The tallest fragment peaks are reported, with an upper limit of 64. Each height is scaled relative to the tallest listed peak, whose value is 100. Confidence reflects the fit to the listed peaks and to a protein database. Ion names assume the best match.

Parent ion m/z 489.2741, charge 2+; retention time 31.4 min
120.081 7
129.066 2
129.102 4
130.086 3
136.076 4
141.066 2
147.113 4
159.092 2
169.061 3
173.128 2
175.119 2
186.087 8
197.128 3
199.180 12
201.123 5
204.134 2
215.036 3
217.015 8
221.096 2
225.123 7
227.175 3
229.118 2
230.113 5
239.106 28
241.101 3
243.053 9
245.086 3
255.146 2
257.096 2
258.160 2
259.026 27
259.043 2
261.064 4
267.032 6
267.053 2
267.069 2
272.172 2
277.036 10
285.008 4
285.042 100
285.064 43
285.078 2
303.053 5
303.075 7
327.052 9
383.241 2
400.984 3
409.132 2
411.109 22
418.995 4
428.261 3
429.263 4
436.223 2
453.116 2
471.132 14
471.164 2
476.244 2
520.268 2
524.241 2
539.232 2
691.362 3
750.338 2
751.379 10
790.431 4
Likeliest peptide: none found
Neutral mass: 976.534 Da

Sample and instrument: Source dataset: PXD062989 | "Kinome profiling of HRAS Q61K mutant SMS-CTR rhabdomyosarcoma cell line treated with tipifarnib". The specimen is from Homo sapiens. The sample: strain: SMS-CTR; material: rhabdomyosarcoma cell line; genotype: HRAS Q61K mutant; extract: multiplexed kinase inhibitor bead enrichment. The proteins had been digested by trypsin. These are HCD spectra acquired on Q Exactive HF.